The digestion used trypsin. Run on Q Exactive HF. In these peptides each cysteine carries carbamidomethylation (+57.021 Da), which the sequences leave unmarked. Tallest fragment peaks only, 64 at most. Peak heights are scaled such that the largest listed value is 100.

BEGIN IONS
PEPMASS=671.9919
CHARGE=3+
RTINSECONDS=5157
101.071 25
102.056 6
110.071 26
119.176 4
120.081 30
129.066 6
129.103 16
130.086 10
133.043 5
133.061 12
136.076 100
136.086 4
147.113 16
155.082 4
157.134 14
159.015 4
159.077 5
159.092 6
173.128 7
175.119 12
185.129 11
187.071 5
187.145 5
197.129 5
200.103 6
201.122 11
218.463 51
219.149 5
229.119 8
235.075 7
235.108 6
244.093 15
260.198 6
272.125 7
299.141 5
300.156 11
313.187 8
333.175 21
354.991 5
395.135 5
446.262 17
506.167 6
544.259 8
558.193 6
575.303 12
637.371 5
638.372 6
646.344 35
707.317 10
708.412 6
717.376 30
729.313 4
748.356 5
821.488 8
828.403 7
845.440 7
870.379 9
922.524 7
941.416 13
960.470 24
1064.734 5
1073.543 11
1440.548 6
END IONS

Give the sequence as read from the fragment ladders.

Charge 3+ and m/z 671.9919 put the neutral mass of the precursor at 2012.954 Da.

y fragments, read from the C-terminus, starting with one water and one proton (19.018):
y1 147.113: +128.095 = K
y ion 333.175: +186.062 = a gap consistent with W, or A + D, or E + G
y ion 446.262: +113.087 = L/I
y ion 575.303: +129.041 = E
y ion 646.344: +71.041 = A
y ion 717.376: +71.032 = A
y ion 845.440: +128.064 = Q
y ion 960.470: +115.030 = D
y ion 1073.543: +113.073 = L/I
From the last y ion up to MH+: 940.42 = residues not identified by this step

b series, N-terminal residue first, counted from a proton (1.007):
b2 185.129: +184.122 = a gap consistent with A + L/I
b3 313.187: +128.058 = Q
b5 544.259: +231.072 = a gap consistent with A + C(+57.02)
b6 707.317: +163.058 = Y
b7 870.379: +163.062 = Y
b8 941.416: +71.037 = A

Sequence with mass gaps: [184.122 Da]Q[231.072 Da]YYALDQAAEL[186.062 Da]K. Any L could be I.

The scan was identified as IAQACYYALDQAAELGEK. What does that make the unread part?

184.122 = IA (calculated 184.121)
231.072 = AC(cam) (calculated 231.068)
186.062 = GE (calculated 186.064)
Total: 2012.951 Da calculated, 2012.954 Da from the precursor.

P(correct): 99%
Peak labels: imm(Q) 101.071; imm(E) 102.056; y1-H2O 129.103; y1-NH3 130.086; imm(C(cam)) 133.043; imm(Y) 136.076; y1 147.113; a2 157.134; int(GE-CO) 159.077; b2 185.129; int(GE) 187.071; int(AQ) 200.103; int(LD-CO) 201.122; int(LD) 229.119; int(YA) 235.108; int(DQ) 244.093; int(AAE) 272.125; int(ALD) 300.156; b3 313.187; y3 333.175; int(ACY) 395.135; y4 446.262; b5 544.259; y5 575.303; y6 646.344; b6 707.317; y7 717.376; y8-NH3 828.403; y8 845.440; b7 870.379; b8 941.416; y9 960.470; y10 1073.543